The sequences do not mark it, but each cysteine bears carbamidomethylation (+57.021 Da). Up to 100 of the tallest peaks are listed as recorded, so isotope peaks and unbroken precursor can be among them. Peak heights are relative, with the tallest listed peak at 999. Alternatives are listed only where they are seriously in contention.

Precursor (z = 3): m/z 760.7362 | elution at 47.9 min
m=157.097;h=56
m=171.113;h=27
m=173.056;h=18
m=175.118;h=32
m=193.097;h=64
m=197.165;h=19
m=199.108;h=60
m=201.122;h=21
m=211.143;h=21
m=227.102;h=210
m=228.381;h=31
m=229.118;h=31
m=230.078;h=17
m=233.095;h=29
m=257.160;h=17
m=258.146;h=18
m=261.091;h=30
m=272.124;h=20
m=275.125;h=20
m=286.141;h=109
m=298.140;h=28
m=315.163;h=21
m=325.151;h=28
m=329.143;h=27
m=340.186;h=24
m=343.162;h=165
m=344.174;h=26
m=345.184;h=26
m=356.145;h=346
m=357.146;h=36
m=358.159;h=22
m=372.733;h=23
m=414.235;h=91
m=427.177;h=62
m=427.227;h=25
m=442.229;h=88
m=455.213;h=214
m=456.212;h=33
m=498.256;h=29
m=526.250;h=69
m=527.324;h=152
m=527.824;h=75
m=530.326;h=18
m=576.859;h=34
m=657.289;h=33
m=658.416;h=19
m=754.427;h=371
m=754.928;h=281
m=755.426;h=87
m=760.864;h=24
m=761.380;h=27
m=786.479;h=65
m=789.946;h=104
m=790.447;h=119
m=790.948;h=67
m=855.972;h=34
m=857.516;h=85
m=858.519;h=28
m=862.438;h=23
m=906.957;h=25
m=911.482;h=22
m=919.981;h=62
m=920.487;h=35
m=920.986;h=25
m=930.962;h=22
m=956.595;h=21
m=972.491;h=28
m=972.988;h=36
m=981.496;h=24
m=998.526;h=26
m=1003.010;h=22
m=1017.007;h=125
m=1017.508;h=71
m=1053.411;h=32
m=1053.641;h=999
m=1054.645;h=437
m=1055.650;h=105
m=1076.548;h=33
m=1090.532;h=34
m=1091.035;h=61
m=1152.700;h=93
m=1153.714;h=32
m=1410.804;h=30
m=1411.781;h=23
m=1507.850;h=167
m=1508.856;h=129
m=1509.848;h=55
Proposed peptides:
1. GDLGVEMAPEEVPVAQKEILR (99%)
Modifications: none; Calculated monoisotopic mass: 2279.1831 Da; Mass error: +1.6 ppm; Matched intensity: 81%; Cleavages seen: 15 of 20; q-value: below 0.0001; Organism: Caulobacter vibrioides; Precursor neutral mass: 2279.187 Da; Order taken from the database: G1-D2, E6-M7, E18-L20
Explained peaks: 157.097 (GV internal); 171.113 (LG internal); 173.056 (b2); 175.118 (y1); 199.108 (PE-CO internal); 201.122 (DL-CO internal); 227.102 (PE internal); 229.118 (DL internal); 233.095 (EM-CO internal); 257.160 (y4-NH3++); 258.146 (a3); 261.091 (EM internal); 286.141 (b3); 298.140 (APE internal); 315.163 (a4); 325.151 (b4-H2O); 343.162 (b4); 356.145 (PEE internal); 357.146 (PEE internal 13C); 358.159 (EEV internal); 414.235 (a5); 442.229 (b5); 455.213 (PEEV internal); 456.212 (PEEV internal 13C); 527.324 (y9++); 527.824 (y9++ 13C); 530.326 (y4); 576.859 (y10++); 658.416 (y5); 754.427 (y13++); 754.928 (y13++ 13C); 755.426 (y13++ 13C2); 786.479 (y6); 789.946 (y14++); 790.447 (y14++ 13C); 790.948 (y14++ 13C2); 857.516 (y7); 858.519 (y7 13C); 911.482 (y16-NH3++); 919.981 (y16++); 920.487 (y16++ 13C); 920.986 (y16++ 13C2); 956.595 (y8); 1053.641 (y9); 1054.645 (y9 13C); 1055.650 (y9 13C2); 1152.700 (y10); 1410.804 (y12); 1507.850 (y13); 1508.856 (y13 13C); 1509.848 (y13 13C2)

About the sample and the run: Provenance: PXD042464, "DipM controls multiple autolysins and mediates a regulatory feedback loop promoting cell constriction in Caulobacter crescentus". Sample: Caulobacter vibrioides. Sample conditions: strain: NA1000 derivative; material: cells; extract: anti-FLAG co-immunoprecipitation after formaldehyde crosslinking. Digestion enzyme: trypsin. Instrument: Q Exactive Plus, HCD.